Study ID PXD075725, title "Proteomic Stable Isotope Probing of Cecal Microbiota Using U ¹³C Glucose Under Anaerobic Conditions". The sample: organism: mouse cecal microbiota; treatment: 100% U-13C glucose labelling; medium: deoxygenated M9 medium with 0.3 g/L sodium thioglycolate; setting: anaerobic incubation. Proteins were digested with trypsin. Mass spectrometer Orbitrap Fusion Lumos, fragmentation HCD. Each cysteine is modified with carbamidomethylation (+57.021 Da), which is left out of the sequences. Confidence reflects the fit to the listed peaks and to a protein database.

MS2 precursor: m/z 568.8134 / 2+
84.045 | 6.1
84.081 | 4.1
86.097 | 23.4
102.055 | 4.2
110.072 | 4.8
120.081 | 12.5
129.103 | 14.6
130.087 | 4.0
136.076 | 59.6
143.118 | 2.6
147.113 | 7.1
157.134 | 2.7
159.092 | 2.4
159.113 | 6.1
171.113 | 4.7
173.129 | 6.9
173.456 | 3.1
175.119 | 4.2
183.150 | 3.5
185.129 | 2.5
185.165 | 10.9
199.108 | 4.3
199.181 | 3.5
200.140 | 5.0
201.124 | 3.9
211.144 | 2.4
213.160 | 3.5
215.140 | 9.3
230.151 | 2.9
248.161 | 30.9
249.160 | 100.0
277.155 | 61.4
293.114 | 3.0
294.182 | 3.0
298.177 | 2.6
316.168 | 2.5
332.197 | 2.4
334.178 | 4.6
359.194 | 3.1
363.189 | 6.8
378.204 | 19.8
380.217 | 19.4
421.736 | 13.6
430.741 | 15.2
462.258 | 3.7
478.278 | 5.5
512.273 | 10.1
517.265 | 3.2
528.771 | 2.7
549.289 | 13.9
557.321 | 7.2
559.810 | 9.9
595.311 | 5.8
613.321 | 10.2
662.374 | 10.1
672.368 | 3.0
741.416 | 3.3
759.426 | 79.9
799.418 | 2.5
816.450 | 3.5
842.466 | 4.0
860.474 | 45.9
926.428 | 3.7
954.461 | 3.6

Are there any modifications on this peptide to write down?
None.

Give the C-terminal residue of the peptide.
The residue is lysine (K).

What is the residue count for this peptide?
The peptide is 10 residues long.

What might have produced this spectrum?
YLTPLSVDTK
Confidence in the match: 0.99

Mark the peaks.
| m/z | ion |
|---|---|
| 84.081 | immonium K-17 |
| 86.097 | immonium L/I |
| 129.103 | y_1-18 |
| 130.087 | y_1-17 |
| 136.076 | immonium Y |
| 147.113 | y_1 |
| 171.113 | int. TP-28 |
| 173.129 | int. LS-28 |
| 183.150 | int. PL-28 |
| 199.108 | int. TP |
| 201.124 | int. LS |
| 211.144 | int. PL |
| 215.140 | int. LT |
| 230.151 | y_2-18 |
| 248.161 | y_2 |
| 249.160 | a_2 |
| 277.155 | b_2 |
| 298.177 | int. PLS |
| 363.189 | y_3 |
| 378.204 | b_3 |
| 380.217 | y_7^2 |
| 421.736 | y_8-18^2 |
| 430.741 | y_8^2 |
| 462.258 | y_4 |
| 478.278 | y_9-18^2 |
| 512.273 | int. PLSVD |
| 549.289 | y_5 |
| 559.810 | parent-18^2 |
| 613.321 | int. PLSVDT |
| 662.374 | y_6 |
| 741.416 | y_7-18 |
| 759.426 | y_7 |
| 842.466 | y_8-18 |
| 860.474 | y_8 |